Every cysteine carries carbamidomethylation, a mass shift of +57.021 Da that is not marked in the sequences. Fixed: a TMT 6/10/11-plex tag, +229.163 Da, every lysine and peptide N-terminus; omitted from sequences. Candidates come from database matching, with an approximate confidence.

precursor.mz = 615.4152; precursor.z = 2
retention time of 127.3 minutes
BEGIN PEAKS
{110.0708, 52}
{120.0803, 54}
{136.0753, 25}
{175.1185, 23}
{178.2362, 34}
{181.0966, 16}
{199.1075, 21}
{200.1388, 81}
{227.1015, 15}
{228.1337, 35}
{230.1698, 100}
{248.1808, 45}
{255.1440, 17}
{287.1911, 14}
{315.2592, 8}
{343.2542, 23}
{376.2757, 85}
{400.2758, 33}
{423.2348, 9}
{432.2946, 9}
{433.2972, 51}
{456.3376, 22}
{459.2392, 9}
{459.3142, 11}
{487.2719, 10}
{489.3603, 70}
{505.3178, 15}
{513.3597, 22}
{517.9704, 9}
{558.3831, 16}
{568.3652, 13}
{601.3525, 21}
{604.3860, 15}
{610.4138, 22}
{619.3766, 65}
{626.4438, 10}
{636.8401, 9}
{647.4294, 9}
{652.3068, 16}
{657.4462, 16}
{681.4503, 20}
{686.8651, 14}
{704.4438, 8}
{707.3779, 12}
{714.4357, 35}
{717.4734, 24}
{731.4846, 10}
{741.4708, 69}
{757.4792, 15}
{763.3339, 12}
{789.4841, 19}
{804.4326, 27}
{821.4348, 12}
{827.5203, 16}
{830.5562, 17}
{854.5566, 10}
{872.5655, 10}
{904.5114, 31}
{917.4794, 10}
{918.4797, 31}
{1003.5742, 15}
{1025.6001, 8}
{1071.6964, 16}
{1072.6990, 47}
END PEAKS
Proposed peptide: GLLLDLK (confidence 50%); alternatively GLILDIK (confidence 50%)
Peak assignments under the best match: 230.1698 (tag ion) | 287.1911 (b1) | 376.2757 (y1) | 400.2758 (b2) | 489.3603 (y2) | 513.3597 (b3) | 604.3860 (y3) | 626.4438 (b4) | 717.4734 (y4) | 741.4708 (b5) | 830.5562 (y5) | 854.5566 (b6)

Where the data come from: Material from Felis catus was analysed. Sample conditions: material: kidney cortex. The digestion used trypsin. MS/MS acquired on Orbitrap Fusion Lumos.